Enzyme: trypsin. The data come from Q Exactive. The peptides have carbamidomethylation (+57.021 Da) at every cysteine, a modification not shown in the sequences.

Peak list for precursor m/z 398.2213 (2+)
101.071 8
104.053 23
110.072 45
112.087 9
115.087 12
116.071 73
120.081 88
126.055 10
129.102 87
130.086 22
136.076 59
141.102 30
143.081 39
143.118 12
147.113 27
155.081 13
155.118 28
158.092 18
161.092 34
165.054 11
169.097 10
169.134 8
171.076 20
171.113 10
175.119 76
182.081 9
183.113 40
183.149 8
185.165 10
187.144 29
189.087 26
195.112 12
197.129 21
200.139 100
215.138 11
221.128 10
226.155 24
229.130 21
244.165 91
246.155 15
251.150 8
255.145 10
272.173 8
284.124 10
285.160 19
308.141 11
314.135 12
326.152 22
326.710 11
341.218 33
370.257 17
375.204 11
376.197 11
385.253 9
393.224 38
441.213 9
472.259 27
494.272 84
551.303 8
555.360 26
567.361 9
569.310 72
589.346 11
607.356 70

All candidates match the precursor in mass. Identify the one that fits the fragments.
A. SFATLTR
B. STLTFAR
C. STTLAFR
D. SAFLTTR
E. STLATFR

STLTFAR, candidate B.

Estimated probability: 99%
Annotated peaks:
175.119  y1+
246.155  y2+
393.224  y3+
494.272  y4+
607.356  y5+
189.087  b2+
158.092  y1-NH3+
229.130  y2-NH3+
376.197  y3-NH3+
589.346  y5-H2O+
171.076  b2-H2O+
161.092  a2+
112.087  R-NH3 immonium
120.081  F immonium